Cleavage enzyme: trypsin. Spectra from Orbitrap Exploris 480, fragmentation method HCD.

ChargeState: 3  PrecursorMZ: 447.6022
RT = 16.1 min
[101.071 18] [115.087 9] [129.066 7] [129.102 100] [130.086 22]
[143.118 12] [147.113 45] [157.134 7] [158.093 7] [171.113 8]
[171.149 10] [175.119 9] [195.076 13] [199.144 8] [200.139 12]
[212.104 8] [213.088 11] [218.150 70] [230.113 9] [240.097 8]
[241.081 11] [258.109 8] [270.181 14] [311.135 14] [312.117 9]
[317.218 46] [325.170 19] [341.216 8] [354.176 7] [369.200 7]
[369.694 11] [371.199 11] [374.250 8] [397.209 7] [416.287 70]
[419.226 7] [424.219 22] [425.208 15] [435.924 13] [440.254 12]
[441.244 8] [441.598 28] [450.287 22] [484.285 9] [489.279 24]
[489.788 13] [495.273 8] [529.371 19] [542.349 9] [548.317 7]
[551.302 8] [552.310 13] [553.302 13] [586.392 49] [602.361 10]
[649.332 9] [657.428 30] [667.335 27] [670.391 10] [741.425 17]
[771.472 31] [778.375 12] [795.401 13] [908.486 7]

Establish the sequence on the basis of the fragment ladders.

For precursor m/z 447.6022 and charge 3+: neutral mass 1339.785 Da.

Starting from water plus a proton (19.018), the y series reads from the C-terminus:
y1 147.113: +128.095 = K
y2 218.150: +71.037 = A
y3 317.218: +99.068 = V
y4 416.287: +99.069 = V
y5 529.371: +113.084 = L/I
y6 586.392: +57.021 = G
y7 657.428: +71.036 = A
y8 771.472: +114.044 = N
Subtract the last y ion from the whole peptide (MH+): 569.32 = a stretch that the mass alone does not identify

That gives <gap 569.32>NAGLVVAK; these steps do not settle the rest. L = Leu or Ile.

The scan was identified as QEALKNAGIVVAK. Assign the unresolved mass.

569.32: QEALK, 569.317 by calculation
The whole peptide comes to 1339.782 Da, against 1339.785 measured.

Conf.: 99%
Fragment annotation:
- a1, 101.071
- int AG, 129.066
- y1-H2O, 129.102
- y1-NH3, 130.086
- int GI-CO, 143.118
- y1, 147.113
- int GI, 171.113
- int VV-CO, 171.149
- int VV, 199.144
- y2-H2O, 200.139
- y2, 218.150
- a2, 230.113
- b2-H2O, 240.097
- b2-NH3, 241.081
- b2, 258.109
- int GIV, 270.181
- b3-H2O, 311.135
- b3-NH3, 312.117
- y3, 317.218
- int AGIV, 341.216
- b7-H2O²⁺, 369.200
- b7-NH3²⁺, 369.694
- y4, 416.287
- b4-H2O, 424.219
- b4-NH3, 425.208
- p-H2O³⁺, 441.598
- y9²⁺, 450.287
- y5, 529.371
- y11²⁺, 542.349
- b5-H2O, 552.310
- b5-NH3, 553.302
- y6, 586.392
- y7, 657.428
- b6-NH3, 667.335
- y8, 771.472
- b8-NH3, 795.401
- b9-NH3, 908.486